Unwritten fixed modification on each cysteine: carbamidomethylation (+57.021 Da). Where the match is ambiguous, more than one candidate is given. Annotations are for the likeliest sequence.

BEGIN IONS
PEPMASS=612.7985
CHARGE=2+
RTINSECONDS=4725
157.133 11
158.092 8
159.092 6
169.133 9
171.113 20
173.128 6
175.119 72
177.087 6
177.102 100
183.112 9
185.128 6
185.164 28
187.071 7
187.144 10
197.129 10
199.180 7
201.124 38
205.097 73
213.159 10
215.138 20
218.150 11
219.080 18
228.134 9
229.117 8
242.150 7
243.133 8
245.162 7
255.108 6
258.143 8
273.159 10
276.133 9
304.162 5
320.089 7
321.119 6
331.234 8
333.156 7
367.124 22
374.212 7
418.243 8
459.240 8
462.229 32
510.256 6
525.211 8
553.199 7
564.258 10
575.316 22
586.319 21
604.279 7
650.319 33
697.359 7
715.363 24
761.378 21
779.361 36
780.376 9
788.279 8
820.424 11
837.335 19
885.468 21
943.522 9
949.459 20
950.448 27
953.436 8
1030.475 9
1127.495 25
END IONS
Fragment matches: a2 = 177.102 | y2-NH3 = 201.124 | b2 = 205.097 | y2 = 218.150 | internal AGL = 242.150 | b3 = 276.133 | internal GM(ox)D = 320.089 | y3 = 331.234 | b4 = 333.156 | y6-CH4SO = 586.319 | y6 = 650.319 | y7-CH4SO = 715.363 | y7 = 779.361 | y9-CH4SO = 885.468 | y9 = 949.459
Assignment: GFAGLEGM(ox)DLAK, 0.99
Modified residues: oxidation on M8
Elemental formula: C53H85N13O18S
Calculated mass: 1223.5856 Da
Precursor mass error: -2.6 ppm
Cleavages seen: 7 of 11
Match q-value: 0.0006
Source protein: Carbamoyl phosphate synthase small chain (carA, Q5LTN6)
Position in protein: 157-168
Protein's organism: Ruegeria pomeroyi
Precursor neutral mass: 1223.582 Da
Order not fixed by the main ion series: G1-F2, G7-D9, A11-K12

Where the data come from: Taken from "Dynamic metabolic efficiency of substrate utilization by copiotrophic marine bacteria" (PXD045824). Species in the dataset: Alteromonas macleodii and Ruegeria pomeroyi DSS-3. Experimental condition: strain: DSS-3; material: cells; medium: acetate. Proteolysis: trypsin. The mass spectrometer used for acquisition was Orbitrap Fusion.